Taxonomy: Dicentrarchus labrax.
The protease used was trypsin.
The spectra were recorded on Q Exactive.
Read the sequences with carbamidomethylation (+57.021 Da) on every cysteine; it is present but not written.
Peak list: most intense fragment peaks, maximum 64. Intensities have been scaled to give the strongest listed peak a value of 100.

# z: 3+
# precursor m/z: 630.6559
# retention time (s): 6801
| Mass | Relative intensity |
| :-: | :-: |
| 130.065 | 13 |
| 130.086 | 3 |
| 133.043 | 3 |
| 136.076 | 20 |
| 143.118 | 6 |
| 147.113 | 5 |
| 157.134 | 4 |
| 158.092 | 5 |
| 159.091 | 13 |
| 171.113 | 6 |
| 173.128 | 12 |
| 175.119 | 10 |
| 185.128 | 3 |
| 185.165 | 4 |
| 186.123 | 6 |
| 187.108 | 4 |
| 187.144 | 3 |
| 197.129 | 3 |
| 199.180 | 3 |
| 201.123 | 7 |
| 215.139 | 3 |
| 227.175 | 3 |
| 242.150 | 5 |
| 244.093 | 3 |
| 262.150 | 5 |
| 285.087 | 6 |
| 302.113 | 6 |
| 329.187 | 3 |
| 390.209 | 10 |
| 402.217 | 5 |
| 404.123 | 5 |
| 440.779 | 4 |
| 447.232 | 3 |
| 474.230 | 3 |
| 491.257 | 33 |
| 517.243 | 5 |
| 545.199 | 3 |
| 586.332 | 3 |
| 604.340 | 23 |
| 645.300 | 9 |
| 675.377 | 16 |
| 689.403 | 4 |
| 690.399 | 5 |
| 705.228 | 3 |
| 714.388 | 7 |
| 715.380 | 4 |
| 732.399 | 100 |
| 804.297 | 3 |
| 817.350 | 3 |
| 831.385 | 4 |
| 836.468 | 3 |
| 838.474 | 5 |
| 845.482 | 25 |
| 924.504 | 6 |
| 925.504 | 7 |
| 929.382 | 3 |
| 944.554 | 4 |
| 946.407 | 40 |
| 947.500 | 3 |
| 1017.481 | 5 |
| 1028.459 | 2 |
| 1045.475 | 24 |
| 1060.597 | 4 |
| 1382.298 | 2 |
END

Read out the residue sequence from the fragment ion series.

The precursor ion (m/z 630.6559, charge 3+) has a neutral mass of 1888.946 Da.

The y-ion series, read from the C-terminus, with a start of 19.018 (water plus a proton):
y1 175.119: +156.101 = R
y2 262.150: +87.031 = S
y3 390.209: +128.059 = Q
y4 491.257: +101.048 = T
y5 604.340: +113.083 = L/I
y6 675.377: +71.037 = A
y7 732.399: +57.022 = G
y8 845.482: +113.083 = L/I
y9 944.554: +99.072 = V
From the last y ion to the intact peptide (MH+): 945.40 = a gap, left open

For the b series, read from the N-terminus and start from a proton (1.007):
b(n) 402.217: +401.210 = a gap, left open
b(n) 517.243: +115.026 = D
b(n) 645.300: +128.057 = Q
b(n) 831.385: +186.085 = W
b(n) 946.407: +115.022 = D
b(n) 1045.475: +99.068 = V

Reading, N- to C-terminus: (401.210 Da)DQWDVLGALTQSR (unresolved stretches are given as masses). L is written for L/I.

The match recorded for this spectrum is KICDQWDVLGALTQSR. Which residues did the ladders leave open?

401.210 = KIC[+57.0215] (calculated 401.210)
Total: 1888.947 Da calculated, 1888.946 Da from the precursor.

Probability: 99%
Annotation:
ion	m/z
y7	732.399
b7	946.407
y4	491.257
y8	845.482
b8	1045.475
y5	604.340
y6	675.377
immonium W	159.091
y3	390.209
y1	175.119
b5	645.300
y7-H2O	714.388
internal-WD	302.113
internal-LG	171.113
internal-LG-CO	143.118
b3	402.217
internal-CDQ	404.123
y2	262.150
internal-LGA	242.150
y1-NH3	158.092
b4	517.243
a8	1017.481
y9	944.554
internal-AL-CO	157.134
b6	831.385
internal-LT	215.139
b7-NH3	929.382
y4-NH3	474.230
internal-LT-CO	187.144
internal-DQ	244.093
y6-H2O^2	329.187
internal-AL	185.128
immonium C(cam)	133.043
internal-DQWD	545.199
internal-LT-H2O	197.129
y5-H2O	586.332